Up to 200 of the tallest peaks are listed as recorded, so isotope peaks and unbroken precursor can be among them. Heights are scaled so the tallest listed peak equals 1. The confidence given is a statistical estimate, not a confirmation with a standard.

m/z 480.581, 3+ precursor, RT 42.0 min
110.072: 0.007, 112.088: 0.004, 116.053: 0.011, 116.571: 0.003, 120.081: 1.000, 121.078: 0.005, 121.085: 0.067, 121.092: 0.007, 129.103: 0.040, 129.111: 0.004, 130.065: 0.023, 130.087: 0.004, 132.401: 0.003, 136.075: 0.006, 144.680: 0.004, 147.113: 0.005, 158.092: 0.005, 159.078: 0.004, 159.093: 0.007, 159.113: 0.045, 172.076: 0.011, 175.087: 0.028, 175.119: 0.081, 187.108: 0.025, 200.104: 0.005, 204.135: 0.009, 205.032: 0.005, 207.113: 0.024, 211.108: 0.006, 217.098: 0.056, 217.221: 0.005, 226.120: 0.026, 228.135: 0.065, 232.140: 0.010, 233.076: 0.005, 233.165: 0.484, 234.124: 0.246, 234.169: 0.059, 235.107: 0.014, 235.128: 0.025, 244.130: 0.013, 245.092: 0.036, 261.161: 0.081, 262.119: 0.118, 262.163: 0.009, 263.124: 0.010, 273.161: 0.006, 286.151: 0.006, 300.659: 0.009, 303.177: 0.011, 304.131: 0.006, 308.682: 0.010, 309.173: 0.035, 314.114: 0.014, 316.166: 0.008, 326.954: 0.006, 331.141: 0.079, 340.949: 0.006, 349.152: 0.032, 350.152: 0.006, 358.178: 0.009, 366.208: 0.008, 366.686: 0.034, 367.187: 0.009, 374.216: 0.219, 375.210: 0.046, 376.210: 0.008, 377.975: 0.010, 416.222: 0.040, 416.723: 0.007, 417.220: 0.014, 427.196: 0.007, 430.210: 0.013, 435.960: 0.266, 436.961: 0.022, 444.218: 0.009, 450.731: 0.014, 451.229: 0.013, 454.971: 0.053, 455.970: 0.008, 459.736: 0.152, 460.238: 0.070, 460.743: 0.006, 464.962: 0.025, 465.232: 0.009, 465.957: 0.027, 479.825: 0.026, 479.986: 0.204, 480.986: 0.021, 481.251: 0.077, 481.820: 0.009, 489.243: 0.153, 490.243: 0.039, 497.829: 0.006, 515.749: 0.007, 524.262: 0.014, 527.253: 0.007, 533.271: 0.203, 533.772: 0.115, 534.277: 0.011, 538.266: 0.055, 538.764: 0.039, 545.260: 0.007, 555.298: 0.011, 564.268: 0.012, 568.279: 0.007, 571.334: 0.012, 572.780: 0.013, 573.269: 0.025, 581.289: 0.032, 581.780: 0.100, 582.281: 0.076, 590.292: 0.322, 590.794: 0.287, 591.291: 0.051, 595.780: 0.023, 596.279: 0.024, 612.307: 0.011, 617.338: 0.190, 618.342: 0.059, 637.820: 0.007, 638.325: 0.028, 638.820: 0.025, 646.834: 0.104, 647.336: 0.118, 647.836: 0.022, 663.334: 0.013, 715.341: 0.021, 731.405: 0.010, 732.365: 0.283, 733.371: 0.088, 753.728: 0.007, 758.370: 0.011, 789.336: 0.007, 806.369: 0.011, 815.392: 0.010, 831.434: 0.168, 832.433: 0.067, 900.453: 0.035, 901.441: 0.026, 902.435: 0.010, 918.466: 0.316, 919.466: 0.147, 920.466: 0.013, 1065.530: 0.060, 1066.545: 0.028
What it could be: {"FLNFSVDKDAQR": "99%"}
PTMs: none | Elemental formula: C64H98N18O20 | Calculated monoisotopic mass: 1438.7205 Da | Matched intensity: 80% | Cleavages seen: 11 of 11 | Protein's organism: Homo sapiens | Observed mass: 1438.721 Da | Stretches of unproven order: none
Fragment ions: 112.09 -> imm. R-NH3, 120.08 -> imm. F, 121.09 -> imm. F isotope, 158.09 -> y_1-NH3, 159.11 -> internal SV-CO, 175.12 -> y_1, 187.11 -> internal SV, 200.10 -> internal AQ, 207.11 -> internal FS-CO, 217.10 -> internal FS-H2O, 228.14 -> internal LN, 233.17 -> a_2, 234.12 -> internal NF-CO, 234.17 -> a_2 isotope, 235.11 -> internal FS, 235.13 -> internal NF-CO isotope, 244.13 -> internal DK, 261.16 -> b_2, 262.12 -> internal NF, 262.16 -> b_2 isotope, 263.12 -> internal NF isotope, 286.15 -> y_2-NH3, 300.66 -> y_5-NH3++, 303.18 -> y_2, 309.17 -> y_5++, 331.14 -> internal NFS-H2O, 349.15 -> internal NFS, 350.15 -> internal NFS isotope, 358.18 -> b_3-NH3, 366.69 -> y_6++, 367.19 -> y_6++ isotope, 374.22 -> y_3, 416.22 -> y_7++, 416.72 -> y_7++ isotope, 450.73 -> y_8-H2O++, 451.23 -> y_8-H2O++ isotope, 459.74 -> y_8++, 460.24 -> y_8++ isotope, 460.74 -> y_8++ 2nd isotope, 489.24 -> y_4, 490.24 -> y_4 isotope, 524.26 -> y_9-H2O++, 533.27 -> y_9++, 533.77 -> y_9++ isotope, 534.28 -> y_9++ 2nd isotope, 581.29 -> y_10-H2O++, 581.78 -> y_10-NH3++, 582.28 -> y_10-NH3++ isotope, 590.29 -> y_10++, 590.79 -> y_10++ isotope, 591.29 -> y_10++ 2nd isotope, 617.34 -> y_5, 618.34 -> y_5 isotope, 638.33 -> y_11-NH3++, 646.83 -> y_11++, 647.34 -> y_11++ isotope, 647.84 -> y_11++ 2nd isotope, 715.34 -> y_6-NH3, 732.37 -> y_6, 733.37 -> y_6 isotope, 806.37 -> b_7-NH3, 831.43 -> y_7, 832.43 -> y_7 isotope, 900.45 -> y_8-H2O, 901.44 -> y_8-NH3, 918.47 -> y_8, 919.47 -> y_8 isotope, 920.47 -> y_8 2nd isotope, 1065.53 -> y_9

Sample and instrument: The sample was taken from Homo sapiens. Precursor fragmentation: HCD.